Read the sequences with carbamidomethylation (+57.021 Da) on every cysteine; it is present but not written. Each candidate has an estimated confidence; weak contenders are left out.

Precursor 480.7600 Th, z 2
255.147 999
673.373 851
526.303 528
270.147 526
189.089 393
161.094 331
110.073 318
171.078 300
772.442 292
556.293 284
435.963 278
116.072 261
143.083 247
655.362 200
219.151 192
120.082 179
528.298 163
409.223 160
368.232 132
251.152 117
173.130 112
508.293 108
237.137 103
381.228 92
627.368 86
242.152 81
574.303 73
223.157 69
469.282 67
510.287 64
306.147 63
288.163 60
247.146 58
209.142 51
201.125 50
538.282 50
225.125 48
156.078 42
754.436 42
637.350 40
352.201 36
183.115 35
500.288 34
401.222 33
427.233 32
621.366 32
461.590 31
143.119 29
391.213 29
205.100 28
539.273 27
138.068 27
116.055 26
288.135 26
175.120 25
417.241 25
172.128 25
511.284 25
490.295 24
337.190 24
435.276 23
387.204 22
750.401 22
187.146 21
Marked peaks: 255.147 -> y2 +HV, 368.232 -> y3 +L, 469.282 -> y4 +T, 526.303 -> y5 +G, 673.373 -> y6 +F, 337.190 -> y6++, 772.442 -> y7 +V, 189.089 -> b2 +ST, 237.137 -> y2-H2O, 508.293 -> y5-H2O, 655.362 -> y6-H2O, 754.436 -> y7-H2O, 171.078 -> b2-H2O, 270.147 -> b3-H2O, 161.094 -> a2, 173.130 -> int. TV-CO, 183.115 -> int. TV-H2O, 201.125 -> int. TV, 205.100 -> int. FG, 219.151 -> int. VF-CO, 223.157 -> int. LH-CO, 247.146 -> int. VF, 251.152 -> int. LH, 288.135 -> int. FGT-H2O, 306.147 -> int. FGT, 352.201 -> int. TLH, 409.223 -> int. GTLH, 110.073 -> immonium H, 120.082 -> immonium F
Peptide: STVFGTLHV
Reliability: good, 90%
Other contenders: none
Mods: none
Chemical formula: C44H69N11O13
Precursor mass error: -2.3 ppm
Intensity explained: 72%
Bonds covered: 6 of 8
Protein: Stromal interaction molecule 2 (STIM2, Q9P246)
Location: 392-400
Taxon: Homo sapiens
Neutral mass: 959.505 Da
Residues the ladder does not order: S1-T2, H8-V9

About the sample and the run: Species of origin: Homo sapiens. Tandem mass spectra were obtained by HCD.